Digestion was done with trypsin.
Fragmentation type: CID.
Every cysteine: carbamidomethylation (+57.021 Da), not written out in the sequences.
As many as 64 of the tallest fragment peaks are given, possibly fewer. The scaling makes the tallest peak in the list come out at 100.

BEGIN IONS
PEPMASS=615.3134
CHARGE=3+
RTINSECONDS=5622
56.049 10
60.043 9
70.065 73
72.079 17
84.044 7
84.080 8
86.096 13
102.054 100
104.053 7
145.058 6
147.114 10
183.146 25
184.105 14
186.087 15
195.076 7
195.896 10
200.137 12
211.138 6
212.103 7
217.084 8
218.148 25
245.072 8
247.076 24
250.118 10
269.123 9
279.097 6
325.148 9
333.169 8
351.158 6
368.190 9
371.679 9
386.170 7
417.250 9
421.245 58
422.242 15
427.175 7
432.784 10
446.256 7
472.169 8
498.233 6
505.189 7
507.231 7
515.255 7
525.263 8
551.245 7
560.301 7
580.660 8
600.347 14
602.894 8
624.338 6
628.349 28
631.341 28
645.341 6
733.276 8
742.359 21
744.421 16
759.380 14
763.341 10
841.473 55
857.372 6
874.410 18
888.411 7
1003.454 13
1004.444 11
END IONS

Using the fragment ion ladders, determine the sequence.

The 3+ precursor ion, m/z 615.3134, has neutral mass 1842.918 Da.

y ions in order from the C-terminus, measured from water plus a proton (19.018):
y1 147.114: +128.096 = K
y2 218.148: +71.034 = A
y4 446.256: +228.108 = possibly D + L/I, or E + V, or M + P
y5 560.301: +114.045 = N
y6 631.341: +71.040 = A
y7 744.421: +113.080 = L/I
y8 841.473: +97.052 = P
Difference between MH+ and the last y ion: 1002.45 = unidentified residues

For the b series, read from the N-terminus and start from a proton (1.007):
b2 212.103: +211.096 = possibly N + P
b3 269.123: +57.020 = G
b4 368.190: +99.067 = V
b5 515.255: +147.065 = F
b6 628.349: +113.094 = L/I
b7 759.380: +131.031 = M
b8 874.410: +115.030 = D
b9 1003.454: +129.044 = E

What the steps support is (211.096 Da)GVFLMDEPLAN(228.108 Da)AK; they leave the rest open. L = Leu or Ile.

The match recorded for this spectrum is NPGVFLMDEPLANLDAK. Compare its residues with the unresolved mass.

211.096 Da is NP, whose residues add up to 211.096.
228.108 Da is LD, whose residues add up to 228.111.
The whole peptide comes to 1842.919 Da, against 1842.918 measured.

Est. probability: 99%
Fragment annotation: 70.065 -> imm(P) | 72.079 -> imm(V) | 84.044 -> imm(E-H2O) | 84.080 -> imm(K-NH3) | 86.096 -> imm(L/I) | 102.054 -> imm(E) | 104.053 -> imm(M) | 147.114 -> y1+ | 184.105 -> a2+ | 186.087 -> int AN | 195.076 -> b2-NH3+ | 200.137 -> y2-H2O+ | 212.103 -> b2+ | 218.148 -> y2+ | 247.076 -> int MD | 269.123 -> b3+ | 368.190 -> b4+ | 417.250 -> int GVFL | 421.245 -> y8++ | 446.256 -> y4+ | 498.233 -> b5-NH3+ | 515.255 -> b5+ | 560.301 -> y5+ | 600.347 -> a6+ | 628.349 -> b6+ | 631.341 -> y6+ | 645.341 -> int PGVFLM | 742.359 -> b7-NH3+ | 744.421 -> y7+ | 759.380 -> b7+ | 841.473 -> y8+ | 857.372 -> b8-NH3+ | 874.410 -> b8+ | 1003.454 -> b9+